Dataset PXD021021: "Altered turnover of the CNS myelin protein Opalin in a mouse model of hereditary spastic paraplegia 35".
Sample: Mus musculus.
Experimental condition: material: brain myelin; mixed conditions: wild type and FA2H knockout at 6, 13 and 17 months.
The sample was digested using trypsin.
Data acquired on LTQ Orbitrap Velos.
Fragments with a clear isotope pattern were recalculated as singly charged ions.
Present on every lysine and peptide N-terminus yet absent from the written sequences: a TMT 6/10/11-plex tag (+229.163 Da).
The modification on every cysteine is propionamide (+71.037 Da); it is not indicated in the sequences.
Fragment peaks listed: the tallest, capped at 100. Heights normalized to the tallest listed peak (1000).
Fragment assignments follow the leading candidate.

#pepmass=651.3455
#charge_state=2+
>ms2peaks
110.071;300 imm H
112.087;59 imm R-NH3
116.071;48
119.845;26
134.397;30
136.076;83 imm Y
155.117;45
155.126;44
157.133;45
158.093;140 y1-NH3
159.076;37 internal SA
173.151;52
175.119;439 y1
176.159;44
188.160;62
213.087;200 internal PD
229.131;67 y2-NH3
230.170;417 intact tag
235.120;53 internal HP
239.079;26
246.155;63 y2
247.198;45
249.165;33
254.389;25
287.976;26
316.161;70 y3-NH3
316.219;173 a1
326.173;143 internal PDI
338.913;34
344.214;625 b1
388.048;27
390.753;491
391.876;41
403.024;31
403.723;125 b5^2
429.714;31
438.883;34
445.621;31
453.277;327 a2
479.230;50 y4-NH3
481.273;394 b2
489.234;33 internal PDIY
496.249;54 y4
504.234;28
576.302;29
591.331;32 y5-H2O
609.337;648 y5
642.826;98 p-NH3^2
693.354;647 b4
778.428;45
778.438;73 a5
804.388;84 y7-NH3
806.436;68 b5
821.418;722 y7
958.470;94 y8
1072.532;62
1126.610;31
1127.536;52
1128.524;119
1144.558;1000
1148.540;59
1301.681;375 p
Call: NHPDIYSAR
Probability: 99%
Modifications: only the fixed ones
Molecular formula: C54[13C]4H89N16[15N]O17
Calculated monoisotopic mass: 1300.6727 Da
Cleavages seen: 6 of 8
Order not fixed by the main ion series: P3-D4, Y6-S7